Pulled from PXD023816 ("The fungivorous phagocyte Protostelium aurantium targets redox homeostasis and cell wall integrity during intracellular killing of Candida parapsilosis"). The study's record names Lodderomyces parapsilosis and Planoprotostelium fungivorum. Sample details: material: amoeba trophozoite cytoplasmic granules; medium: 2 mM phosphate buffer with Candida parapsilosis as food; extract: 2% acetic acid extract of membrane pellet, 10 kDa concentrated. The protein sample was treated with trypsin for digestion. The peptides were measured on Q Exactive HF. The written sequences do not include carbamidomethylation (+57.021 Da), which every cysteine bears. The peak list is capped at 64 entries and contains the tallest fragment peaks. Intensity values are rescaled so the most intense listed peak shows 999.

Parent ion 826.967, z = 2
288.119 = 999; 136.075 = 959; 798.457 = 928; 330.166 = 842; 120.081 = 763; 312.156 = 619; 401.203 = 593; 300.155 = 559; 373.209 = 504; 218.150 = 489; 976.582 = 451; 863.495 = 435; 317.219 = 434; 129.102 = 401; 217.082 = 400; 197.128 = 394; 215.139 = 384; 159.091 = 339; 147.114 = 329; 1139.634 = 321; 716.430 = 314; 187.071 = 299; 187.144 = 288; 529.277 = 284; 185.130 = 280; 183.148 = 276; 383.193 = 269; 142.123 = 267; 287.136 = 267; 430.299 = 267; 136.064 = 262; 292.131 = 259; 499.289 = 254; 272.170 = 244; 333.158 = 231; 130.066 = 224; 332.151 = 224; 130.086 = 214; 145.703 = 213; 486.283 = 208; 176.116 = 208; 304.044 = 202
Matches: {"LTDALYLFANTLVAK": "near certain, 99%"}
Mods: none; Formula: C78H125N17O22; Share of listed intensity explained: 72%; Backbone bonds with an ion: 10 of 14; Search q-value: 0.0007; Protein match: Glucose-methanol-choline oxidoreductase N-terminal domain-containing protein (PROFUN_10592, A0A2P6ND13); Protein positions: 451-465; Organism: Planoprotostelium fungivorum; Precursor neutral mass: 1651.919 Da; Residues the ladder does not order: L1-T2, L5-Y6, A9-T11
Peak labels:
| m/z | ion |
|---|---|
| 120.081 | Imm-F |
| 129.102 | y1-H2O+ |
| 130.086 | y1-NH3+ |
| 136.075 | Imm-Y |
| 147.114 | y1+ |
| 185.130 | AL internal |
| 187.071 | DA internal |
| 187.144 | a2+ |
| 197.128 | b2-H2O+ |
| 215.139 | b2+ |
| 217.082 | TD internal |
| 218.150 | y2+ |
| 287.136 | ANT internal |
| 288.119 | TDA internal |
| 300.155 | DAL internal |
| 312.156 | b3-H2O+ |
| 317.219 | y3+ |
| 330.166 | b3+ |
| 333.158 | FAN internal |
| 373.209 | a4+ |
| 383.193 | b4-H2O+ |
| 401.203 | b4+ |
| 430.299 | y4+ |
| 716.430 | y7+ |
| 863.495 | y8+ |
| 976.582 | y9+ |